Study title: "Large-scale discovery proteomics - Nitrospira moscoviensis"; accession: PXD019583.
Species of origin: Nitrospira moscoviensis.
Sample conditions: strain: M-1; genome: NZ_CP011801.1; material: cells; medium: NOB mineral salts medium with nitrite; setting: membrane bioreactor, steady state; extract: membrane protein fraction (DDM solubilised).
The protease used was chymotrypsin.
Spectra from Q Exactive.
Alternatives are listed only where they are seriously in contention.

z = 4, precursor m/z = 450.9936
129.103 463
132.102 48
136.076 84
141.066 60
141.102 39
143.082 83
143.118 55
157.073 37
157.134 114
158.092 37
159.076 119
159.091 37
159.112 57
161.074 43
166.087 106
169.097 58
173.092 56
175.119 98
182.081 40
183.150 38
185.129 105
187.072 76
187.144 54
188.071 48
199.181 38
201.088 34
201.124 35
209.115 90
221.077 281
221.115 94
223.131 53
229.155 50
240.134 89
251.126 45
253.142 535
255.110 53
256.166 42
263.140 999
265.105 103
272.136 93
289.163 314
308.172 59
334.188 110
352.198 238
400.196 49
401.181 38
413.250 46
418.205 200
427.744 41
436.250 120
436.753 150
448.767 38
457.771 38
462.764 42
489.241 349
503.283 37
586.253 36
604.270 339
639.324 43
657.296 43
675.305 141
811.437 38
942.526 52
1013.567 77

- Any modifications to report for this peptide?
  None to report.

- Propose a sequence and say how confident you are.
  EKEKTAIAAALADAENR
ID confidence: 99%
Other possibilities: none in contention

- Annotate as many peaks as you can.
  175.119 is y1, 289.163 is y2, 418.205 is y3, 489.241 is y4, 604.270 is y5, 675.305 is y6, 436.250 is b8++, 942.526 is b9, 1013.567 is b10, 158.092 is y1-NH3, 272.136 is y2-NH3, 400.196 is y3-H2O, 401.181 is y3-NH3, 586.253 is y5-H2O, 657.296 is y6-H2O, 240.134 is b2-H2O, 462.764 is b9-H2O++, 256.166 is internal-AIA

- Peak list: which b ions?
  b8, b9 and b10.

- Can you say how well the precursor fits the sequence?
  The calculated value is m/z 450.9917, and the resulting error is +4.2 ppm.

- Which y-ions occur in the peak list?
  y1, y2, y3, y4, y5 and y6.